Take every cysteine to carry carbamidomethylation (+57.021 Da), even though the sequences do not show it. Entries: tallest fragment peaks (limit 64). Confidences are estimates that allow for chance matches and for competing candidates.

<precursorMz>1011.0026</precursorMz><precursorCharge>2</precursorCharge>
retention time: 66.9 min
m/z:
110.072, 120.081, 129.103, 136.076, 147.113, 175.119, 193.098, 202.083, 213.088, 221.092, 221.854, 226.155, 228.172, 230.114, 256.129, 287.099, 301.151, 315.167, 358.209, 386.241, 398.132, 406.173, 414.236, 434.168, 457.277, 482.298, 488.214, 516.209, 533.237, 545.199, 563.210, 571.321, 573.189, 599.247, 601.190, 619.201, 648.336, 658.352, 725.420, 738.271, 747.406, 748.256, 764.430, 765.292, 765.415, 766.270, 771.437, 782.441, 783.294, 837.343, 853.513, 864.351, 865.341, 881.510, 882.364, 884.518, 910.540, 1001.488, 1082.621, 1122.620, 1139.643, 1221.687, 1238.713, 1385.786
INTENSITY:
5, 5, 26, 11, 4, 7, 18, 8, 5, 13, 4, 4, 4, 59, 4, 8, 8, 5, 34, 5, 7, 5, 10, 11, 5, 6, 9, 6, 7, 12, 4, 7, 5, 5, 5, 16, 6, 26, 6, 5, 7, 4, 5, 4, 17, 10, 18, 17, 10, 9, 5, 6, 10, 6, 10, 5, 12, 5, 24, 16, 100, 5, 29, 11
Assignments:
230.114: y2
358.209: y3
457.277: y4
571.321: y5
658.352: y6
771.437: y7
884.518: y8
1082.621: y10
1139.643: y11
1238.713: y12
1385.786: y13
221.092: b2
783.294: b7
882.364: b8
213.088: y2-NH3
1122.620: y11-NH3
1221.687: y12-NH3
619.201: b6-NH3
765.292: b7-H2O
766.270: b7-NH3
864.351: b8-H2O
865.341: b8-NH3
193.098: a2
202.083: int(SN)
226.155: int(KP)
228.172: int(VK)
256.129: int(GPT)
287.099: int(N[Deamidated]GN)
301.151: int(SNV)
315.167: int(ISN)
414.236: int(ISNV)
434.168: int(N[Deamidated]GNF)
120.081: imm F
136.076: imm Y
Top candidate: GYEN[Deamidated]GNFVGPTIISNVKPN [probable, 95%]
Mods: deamidation on N4
Calculated mass: 2019.9902 Da
Bonds covered: 12 of 18
Species: Homo sapiens
Order not shown by the fragments: G1-Y2, E3-N6, P10-T11, P18-N19

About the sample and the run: Taxonomy: Homo sapiens. Sample details: material: kidney tissue; method: LC-MS/MS, Q Exactive HF. Frag. method: HCD.